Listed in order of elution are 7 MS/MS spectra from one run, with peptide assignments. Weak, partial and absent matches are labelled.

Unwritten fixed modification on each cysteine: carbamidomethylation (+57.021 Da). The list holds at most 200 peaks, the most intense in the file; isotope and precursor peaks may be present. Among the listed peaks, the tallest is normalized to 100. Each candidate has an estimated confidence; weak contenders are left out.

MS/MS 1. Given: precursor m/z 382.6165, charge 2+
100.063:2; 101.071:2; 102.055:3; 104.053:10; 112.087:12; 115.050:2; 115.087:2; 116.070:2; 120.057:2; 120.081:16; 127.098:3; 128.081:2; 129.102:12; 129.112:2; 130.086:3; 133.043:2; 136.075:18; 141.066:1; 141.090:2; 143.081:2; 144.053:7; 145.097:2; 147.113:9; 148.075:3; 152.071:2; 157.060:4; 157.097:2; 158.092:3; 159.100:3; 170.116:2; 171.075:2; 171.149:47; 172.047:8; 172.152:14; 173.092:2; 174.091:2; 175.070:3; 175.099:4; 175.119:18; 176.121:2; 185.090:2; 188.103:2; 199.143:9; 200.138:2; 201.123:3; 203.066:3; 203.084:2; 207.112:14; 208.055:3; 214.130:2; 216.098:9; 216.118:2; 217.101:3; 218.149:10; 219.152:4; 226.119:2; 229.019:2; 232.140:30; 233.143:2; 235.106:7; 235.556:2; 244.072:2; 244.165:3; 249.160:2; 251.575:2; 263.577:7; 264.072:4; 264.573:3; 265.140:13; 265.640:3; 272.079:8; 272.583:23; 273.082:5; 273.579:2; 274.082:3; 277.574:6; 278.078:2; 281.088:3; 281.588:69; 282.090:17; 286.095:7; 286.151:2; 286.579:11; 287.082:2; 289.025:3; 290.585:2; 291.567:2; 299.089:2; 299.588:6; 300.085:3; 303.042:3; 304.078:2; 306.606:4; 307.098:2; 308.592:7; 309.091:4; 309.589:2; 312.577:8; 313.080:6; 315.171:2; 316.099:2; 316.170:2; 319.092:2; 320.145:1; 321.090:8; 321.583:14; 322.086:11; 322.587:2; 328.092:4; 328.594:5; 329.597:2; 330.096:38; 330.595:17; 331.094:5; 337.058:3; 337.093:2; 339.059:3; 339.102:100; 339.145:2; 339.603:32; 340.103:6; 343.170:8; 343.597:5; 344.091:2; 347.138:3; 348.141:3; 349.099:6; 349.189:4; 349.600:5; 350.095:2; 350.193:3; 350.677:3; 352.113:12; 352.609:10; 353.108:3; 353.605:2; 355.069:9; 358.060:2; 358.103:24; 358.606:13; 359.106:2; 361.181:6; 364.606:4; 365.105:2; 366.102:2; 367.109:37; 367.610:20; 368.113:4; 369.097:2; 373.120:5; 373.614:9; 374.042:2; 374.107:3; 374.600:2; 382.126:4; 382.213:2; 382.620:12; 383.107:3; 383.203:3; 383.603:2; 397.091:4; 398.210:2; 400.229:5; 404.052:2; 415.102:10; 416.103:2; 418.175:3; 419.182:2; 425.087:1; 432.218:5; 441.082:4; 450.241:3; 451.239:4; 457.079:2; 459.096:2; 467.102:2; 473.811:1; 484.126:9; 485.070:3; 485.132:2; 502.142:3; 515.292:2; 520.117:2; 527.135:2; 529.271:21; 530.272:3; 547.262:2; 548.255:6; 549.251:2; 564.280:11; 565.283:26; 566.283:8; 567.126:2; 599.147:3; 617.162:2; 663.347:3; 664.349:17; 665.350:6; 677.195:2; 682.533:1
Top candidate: no peptide assigned

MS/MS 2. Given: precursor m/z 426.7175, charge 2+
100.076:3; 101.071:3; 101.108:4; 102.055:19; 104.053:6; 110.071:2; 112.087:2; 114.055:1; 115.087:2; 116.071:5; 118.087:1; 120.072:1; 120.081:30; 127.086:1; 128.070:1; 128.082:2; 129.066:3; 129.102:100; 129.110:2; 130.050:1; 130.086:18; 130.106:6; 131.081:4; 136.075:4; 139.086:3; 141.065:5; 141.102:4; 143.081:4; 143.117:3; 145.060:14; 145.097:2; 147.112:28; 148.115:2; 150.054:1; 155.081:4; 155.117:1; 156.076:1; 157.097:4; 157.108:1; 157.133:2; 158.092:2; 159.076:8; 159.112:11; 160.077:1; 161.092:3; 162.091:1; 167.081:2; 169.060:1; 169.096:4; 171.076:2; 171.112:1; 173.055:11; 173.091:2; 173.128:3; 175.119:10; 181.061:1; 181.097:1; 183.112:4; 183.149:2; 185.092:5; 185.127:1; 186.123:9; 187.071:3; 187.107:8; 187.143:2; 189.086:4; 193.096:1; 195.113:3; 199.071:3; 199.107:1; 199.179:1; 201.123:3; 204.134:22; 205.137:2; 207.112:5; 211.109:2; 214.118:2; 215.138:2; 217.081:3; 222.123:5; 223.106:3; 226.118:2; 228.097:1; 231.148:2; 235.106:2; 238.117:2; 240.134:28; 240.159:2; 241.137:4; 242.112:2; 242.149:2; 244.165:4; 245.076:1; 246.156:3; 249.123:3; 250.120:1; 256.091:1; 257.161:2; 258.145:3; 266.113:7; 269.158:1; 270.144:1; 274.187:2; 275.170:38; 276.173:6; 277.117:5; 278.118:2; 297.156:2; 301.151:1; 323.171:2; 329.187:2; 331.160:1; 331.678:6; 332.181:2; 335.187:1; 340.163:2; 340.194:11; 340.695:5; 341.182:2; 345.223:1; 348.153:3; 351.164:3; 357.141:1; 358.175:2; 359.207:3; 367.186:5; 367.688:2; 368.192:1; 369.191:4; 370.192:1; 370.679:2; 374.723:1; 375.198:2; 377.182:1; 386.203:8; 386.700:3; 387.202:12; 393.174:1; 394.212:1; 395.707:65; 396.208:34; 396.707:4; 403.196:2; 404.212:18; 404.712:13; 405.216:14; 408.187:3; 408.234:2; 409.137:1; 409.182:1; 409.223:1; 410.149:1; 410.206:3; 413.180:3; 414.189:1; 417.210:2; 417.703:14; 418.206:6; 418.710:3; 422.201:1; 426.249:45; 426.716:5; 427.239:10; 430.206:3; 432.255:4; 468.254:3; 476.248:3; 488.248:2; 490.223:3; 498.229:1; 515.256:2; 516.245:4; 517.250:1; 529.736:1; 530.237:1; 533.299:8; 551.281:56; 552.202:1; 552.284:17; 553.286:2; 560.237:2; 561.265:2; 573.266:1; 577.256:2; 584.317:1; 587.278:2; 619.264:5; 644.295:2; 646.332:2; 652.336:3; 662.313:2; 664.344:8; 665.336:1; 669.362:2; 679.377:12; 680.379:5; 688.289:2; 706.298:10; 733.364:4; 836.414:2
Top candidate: STMTSAVR
Probability correct: 60%
Alternative assignments: none
Assigned peaks: 104.053 (M immonium); 112.087 (R-NH3 immonium); 157.108 (y1-H2O); 158.092 (y1-NH3); 161.092 (a2); 171.076 (b2-H2O); 175.119 (y1); 189.086 (b2); 257.161 (y2-NH3); 274.187 (y2); 345.223 (y3); 426.716 (precursor^2); 432.255 (y4); 533.299 (y5); 646.332 (y6-H2O); 664.344 (y6)
Apparently also in the isolation window: FSEDEAR (2+, m/z 427.19): 235.106 (b2); 246.156 (y2); 375.198 (y3); 490.223 (y4); 619.264 (y5); 706.298 (y6)

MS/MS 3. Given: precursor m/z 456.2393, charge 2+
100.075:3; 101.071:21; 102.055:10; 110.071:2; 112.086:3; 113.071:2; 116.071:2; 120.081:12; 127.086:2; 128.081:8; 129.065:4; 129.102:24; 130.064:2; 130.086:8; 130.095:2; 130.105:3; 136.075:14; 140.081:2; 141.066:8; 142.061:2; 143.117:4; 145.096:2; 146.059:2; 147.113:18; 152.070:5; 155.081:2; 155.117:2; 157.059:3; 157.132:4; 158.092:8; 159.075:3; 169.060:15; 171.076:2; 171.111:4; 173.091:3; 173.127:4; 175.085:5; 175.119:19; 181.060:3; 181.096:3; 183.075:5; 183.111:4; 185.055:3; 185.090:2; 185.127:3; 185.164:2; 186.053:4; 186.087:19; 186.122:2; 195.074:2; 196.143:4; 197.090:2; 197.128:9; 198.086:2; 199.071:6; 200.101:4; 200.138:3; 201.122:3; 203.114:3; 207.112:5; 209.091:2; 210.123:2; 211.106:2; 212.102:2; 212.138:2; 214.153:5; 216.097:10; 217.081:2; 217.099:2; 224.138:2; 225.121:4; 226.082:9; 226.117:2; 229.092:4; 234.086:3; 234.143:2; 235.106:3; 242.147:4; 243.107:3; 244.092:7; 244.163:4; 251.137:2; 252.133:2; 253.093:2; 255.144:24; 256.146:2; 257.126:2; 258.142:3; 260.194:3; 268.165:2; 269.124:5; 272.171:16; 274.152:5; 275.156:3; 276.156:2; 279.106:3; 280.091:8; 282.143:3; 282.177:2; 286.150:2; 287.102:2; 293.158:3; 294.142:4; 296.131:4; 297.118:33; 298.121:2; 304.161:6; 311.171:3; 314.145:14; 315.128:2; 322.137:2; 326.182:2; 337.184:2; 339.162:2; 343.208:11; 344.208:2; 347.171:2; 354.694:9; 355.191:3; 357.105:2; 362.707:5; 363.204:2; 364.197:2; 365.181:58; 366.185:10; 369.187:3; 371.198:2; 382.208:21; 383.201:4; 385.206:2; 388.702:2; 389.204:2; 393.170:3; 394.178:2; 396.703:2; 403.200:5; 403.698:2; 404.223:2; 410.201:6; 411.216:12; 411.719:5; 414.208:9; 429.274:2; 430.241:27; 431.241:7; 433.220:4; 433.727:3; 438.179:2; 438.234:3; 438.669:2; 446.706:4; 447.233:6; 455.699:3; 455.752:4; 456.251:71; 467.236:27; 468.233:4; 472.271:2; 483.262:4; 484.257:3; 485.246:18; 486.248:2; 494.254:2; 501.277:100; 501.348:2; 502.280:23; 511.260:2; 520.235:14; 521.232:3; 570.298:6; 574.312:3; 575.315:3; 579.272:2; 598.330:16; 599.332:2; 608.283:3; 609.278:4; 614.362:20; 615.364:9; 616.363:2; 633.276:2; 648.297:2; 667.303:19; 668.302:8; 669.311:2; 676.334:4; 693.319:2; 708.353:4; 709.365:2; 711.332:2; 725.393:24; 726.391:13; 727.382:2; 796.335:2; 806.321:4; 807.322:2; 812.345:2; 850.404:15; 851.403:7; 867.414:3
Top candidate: none found

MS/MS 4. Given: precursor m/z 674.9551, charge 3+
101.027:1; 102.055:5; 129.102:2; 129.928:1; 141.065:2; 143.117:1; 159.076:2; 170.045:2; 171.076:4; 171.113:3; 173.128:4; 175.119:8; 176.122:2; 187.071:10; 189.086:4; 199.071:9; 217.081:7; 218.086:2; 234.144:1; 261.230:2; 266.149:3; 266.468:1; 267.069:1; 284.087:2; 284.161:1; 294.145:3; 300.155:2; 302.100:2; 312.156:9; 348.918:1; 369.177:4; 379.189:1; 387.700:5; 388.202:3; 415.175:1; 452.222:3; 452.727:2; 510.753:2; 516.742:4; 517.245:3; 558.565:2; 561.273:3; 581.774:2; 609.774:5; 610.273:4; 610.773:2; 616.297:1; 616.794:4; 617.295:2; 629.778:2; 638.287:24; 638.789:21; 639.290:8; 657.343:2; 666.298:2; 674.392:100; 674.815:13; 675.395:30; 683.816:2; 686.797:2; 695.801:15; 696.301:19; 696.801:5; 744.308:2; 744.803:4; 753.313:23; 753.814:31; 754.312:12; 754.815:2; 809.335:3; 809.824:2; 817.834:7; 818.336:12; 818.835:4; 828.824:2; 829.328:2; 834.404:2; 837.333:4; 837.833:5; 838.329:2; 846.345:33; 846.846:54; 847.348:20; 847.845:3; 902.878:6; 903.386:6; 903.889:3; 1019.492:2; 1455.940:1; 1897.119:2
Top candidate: no confident match

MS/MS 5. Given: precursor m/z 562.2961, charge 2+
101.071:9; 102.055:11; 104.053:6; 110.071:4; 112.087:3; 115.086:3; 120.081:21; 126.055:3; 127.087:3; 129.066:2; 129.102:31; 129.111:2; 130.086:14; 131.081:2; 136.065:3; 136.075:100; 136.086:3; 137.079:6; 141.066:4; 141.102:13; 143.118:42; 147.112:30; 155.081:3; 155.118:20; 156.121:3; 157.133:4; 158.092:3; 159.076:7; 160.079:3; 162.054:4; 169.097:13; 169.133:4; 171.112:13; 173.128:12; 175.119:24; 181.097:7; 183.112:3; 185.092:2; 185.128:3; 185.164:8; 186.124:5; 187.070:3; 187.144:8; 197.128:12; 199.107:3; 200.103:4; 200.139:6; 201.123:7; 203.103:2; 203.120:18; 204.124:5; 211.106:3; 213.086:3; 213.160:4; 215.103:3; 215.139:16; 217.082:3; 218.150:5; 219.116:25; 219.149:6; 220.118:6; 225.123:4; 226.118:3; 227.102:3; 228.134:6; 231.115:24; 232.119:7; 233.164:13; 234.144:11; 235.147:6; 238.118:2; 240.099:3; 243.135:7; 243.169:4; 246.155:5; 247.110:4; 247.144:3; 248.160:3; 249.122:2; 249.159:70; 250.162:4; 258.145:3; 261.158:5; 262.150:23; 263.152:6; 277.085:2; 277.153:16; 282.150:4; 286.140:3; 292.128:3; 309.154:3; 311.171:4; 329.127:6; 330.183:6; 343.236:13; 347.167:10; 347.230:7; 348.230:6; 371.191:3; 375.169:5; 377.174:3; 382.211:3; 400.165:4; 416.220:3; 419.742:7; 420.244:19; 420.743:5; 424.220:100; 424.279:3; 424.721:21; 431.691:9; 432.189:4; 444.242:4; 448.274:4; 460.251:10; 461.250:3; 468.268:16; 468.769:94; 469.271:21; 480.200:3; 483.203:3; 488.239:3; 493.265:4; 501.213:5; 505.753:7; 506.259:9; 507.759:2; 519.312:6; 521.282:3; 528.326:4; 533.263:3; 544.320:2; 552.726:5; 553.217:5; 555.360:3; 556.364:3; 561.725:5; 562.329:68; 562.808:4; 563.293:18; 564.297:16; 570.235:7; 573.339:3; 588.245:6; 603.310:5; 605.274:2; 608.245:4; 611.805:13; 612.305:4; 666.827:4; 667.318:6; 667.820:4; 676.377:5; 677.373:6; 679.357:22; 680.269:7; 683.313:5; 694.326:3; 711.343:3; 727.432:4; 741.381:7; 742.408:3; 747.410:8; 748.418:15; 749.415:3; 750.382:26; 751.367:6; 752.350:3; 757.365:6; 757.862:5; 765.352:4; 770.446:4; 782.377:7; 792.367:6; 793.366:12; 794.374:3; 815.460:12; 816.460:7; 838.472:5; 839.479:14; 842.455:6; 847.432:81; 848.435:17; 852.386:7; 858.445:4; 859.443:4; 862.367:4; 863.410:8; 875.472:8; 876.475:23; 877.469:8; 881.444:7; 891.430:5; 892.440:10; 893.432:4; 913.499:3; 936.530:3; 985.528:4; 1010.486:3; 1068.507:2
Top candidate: IYPACATSIK
Probability correct: 95%
Alternative assignments: none
Formula: C50H82N12O15S
Error: +2.9 ppm
Bond coverage: 7 of 9
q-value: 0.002
Protein match: Carboxypeptidase (AXG93_1040s1480, A0A176VF02)
Assigned peaks: 129.102 (y1-H2O); 130.086 (y1-NH3); 136.075 (Y immonium); 137.079 (Y immonium M+1); 147.112 (y1); 243.169 (y2-NH3); 249.159 (a2); 250.162 (a2 M+1); 277.153 (b2); 329.127 (int. PAC); 347.230 (y3); 400.165 (int. PACA); 424.220 (y8^2); 424.721 (y8^2 M+1); 448.274 (y4); 501.213 (int. PACAT); 505.753 (y9^2); 506.259 (y9^2 M+1); 519.312 (y5); 588.245 (int. PACATS); 605.274 (b5); 750.382 (y7); 847.432 (y8); 848.435 (y8 M+1); 1010.486 (y9)
Apparently also in the isolation window: VMVIACADSR (2+, m/z 561.28): 175.119 (y1); 231.115 (b2); 262.150 (y2); 330.183 (b3); 377.174 (y3); 608.245 (y5); 792.367 (y7); 891.430 (y8)

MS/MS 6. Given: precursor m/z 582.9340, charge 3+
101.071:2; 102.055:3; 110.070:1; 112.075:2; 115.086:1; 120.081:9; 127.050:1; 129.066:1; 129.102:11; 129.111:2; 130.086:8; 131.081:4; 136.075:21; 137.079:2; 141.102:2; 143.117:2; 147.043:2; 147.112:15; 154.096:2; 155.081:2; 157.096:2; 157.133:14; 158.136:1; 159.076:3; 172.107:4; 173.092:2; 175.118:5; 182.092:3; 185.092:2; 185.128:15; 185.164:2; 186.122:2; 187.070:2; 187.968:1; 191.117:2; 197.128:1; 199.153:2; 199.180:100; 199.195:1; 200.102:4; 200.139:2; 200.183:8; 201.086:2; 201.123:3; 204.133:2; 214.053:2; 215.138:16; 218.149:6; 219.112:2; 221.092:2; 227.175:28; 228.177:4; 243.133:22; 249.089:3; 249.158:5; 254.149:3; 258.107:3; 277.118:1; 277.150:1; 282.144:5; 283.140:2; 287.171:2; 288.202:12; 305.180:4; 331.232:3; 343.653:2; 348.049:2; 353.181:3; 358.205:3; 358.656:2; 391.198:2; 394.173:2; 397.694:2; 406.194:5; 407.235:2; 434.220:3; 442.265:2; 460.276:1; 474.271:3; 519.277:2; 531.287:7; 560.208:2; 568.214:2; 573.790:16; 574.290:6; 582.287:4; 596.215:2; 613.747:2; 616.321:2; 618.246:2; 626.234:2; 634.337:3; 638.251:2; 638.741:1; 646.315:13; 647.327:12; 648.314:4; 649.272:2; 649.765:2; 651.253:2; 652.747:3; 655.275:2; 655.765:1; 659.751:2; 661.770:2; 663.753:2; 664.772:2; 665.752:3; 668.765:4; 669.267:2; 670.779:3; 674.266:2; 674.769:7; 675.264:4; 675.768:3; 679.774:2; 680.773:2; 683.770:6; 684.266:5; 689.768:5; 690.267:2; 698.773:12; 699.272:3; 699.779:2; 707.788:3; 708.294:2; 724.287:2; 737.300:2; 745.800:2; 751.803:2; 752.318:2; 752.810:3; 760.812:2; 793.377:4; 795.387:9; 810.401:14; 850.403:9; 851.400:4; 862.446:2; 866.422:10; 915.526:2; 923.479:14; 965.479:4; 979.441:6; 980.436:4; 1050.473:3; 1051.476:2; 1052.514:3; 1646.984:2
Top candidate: unassigned

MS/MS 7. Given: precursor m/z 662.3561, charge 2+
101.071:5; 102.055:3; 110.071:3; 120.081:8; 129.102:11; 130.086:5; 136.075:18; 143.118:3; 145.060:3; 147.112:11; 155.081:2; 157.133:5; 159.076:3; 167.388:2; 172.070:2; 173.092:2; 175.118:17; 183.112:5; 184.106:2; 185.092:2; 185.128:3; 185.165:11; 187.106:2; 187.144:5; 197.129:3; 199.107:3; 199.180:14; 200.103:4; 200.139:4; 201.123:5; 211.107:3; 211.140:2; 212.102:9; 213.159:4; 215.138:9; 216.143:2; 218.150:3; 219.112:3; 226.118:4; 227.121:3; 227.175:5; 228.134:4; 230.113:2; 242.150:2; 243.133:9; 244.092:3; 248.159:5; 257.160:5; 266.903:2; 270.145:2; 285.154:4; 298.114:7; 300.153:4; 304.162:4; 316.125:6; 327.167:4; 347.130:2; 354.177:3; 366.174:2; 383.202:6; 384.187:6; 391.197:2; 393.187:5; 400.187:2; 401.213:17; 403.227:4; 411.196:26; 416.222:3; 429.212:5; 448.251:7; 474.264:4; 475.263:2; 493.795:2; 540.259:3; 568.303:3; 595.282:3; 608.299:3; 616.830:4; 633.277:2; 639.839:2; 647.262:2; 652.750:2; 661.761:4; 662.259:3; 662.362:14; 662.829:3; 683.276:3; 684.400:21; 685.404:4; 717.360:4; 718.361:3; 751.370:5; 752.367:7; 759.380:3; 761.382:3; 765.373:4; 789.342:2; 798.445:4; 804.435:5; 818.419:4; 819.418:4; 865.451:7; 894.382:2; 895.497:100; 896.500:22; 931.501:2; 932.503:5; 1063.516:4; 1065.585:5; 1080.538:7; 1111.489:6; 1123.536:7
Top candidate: GSGGGLPNPALVER
Probability correct: 98%
Alternative assignments: none
Formula: C56H94N18O19
Error: +2.6 ppm
Bond coverage: 8 of 13
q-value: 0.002
Assigned peaks: 102.055 (E immonium); 145.060 (b2); 172.070 (int. GGG); 175.118 (y1); 228.134 (int. GGL); 285.154 (int. GGGL); 298.114 (b5-H2O); 304.162 (y2); 316.125 (b5); 401.213 (a6); 403.227 (y3); 411.196 (b6-H2O); 429.212 (b6); 448.251 (y8^2); 684.400 (y6); 685.404 (y6 M+1); 798.445 (y7); 895.497 (y8); 896.500 (y8 M+1)

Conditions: Sample: Marchantia polymorpha. The study compares Marchantia polymorpha knock-down mutants of the FERONIA homolog (Mpfer-1) and the MARIS homolog (Mpmri-1) with wild-type Tak-1 and Tak-2 by transcriptomics and proteomics. It asks how these cell wall integrity components regulate defense and abscisic acid responses. Sample conditions: run type: fraction series; material: thallus with rhizoids; pooled conditions: Tak-1, Tak-2, Mpfer-1, Mpmri-1; extract: strong cation exchange fractionation; fraction: SCX fraction 5. Protein digestion was performed with trypsin. Acquisition details: instrument Q Exactive Plus, fragmentation HCD.